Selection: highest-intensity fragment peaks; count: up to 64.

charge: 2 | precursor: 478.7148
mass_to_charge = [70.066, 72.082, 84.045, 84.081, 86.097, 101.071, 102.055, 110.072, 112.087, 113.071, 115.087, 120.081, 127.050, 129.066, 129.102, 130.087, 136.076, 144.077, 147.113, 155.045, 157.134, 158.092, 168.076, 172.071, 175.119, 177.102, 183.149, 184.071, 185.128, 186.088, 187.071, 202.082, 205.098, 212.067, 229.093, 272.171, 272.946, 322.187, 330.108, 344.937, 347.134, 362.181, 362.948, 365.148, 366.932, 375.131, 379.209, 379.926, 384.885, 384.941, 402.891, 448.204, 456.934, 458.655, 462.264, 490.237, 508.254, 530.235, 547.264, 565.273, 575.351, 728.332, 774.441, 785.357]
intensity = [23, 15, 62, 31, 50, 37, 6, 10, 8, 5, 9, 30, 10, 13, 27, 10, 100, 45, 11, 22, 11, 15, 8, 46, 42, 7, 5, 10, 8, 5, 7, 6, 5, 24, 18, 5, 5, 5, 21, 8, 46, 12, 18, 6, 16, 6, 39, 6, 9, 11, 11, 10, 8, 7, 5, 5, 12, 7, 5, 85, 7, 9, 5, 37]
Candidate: (+43.01)-QGYGEGFR (very high)
Chemical formula: C41H57N13O14
Calculated monoisotopic mass: 955.4148 Da
Precursor mass error: +0.3 ppm
Marked peaks: 175.119 (y1), 322.187 (y2), 379.209 (y3), 508.254 (y4), 565.273 (y5), 728.332 (y6), 785.357 (y7), 172.071 (b1), 229.093 (b2), 158.092 (y1-NH3), 362.181 (y3-NH3), 490.237 (y4-H2O), 547.264 (y5-H2O), 212.067 (b2-NH3), 375.131 (b3-NH3), 144.077 (a1), 177.102 (int(GF-CO)), 187.071 (int(GE)), 205.098 (int(GF)), 84.045 (E-H2O immonium), 101.071 (Q immonium), 102.055 (E immonium), 112.087 (R-NH3 immonium), 120.081 (F immonium), 136.076 (Y immonium)

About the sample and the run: The specimen is from Homo sapiens. Sample conditions: material: lung tissue; clinical group: lung squamous cell carcinoma tumor; method: label-free LC-MS/MS, Q Exactive, basic reversed-phase fractionation; fraction: bRPLC fraction 11. Digestion of the proteins employed trypsin. Frag. method: HCD.